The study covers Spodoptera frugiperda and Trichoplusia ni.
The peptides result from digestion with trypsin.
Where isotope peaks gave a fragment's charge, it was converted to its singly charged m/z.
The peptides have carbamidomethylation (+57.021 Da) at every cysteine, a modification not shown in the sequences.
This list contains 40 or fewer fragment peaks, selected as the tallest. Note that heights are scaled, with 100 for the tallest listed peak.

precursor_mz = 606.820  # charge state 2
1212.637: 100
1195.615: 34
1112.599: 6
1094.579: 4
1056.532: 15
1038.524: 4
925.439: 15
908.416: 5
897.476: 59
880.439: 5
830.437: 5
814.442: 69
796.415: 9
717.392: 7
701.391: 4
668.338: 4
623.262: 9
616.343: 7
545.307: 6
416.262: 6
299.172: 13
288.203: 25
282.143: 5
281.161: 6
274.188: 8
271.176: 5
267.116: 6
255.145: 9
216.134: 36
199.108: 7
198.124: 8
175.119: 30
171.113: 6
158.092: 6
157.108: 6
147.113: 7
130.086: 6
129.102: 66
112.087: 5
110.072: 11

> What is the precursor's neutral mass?
Subtract 1.00728 from the m/z and multiply the result by 2: 1211.625 Da.

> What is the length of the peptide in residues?
It has 10 residues.

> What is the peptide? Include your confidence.
RPEEGVQELR
Confidence: high
Also possible: nothing close

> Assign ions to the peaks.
{"y1": 175.119, "y2": 288.203, "y4": 545.307, "y6": 701.391, "y7": 830.437, "y9": 1056.532, "b6": 668.338, "b8": 925.439, "b9": 1038.524, "y1-H2O": 157.108, "y1-NH3": 158.092, "y2-NH3": 271.176, "b8-NH3": 908.416, "parent": 1212.637, "immonium R-NH3": 112.087}

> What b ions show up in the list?
b6, b8 and b9.

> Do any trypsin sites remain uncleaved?
Zero missed sites.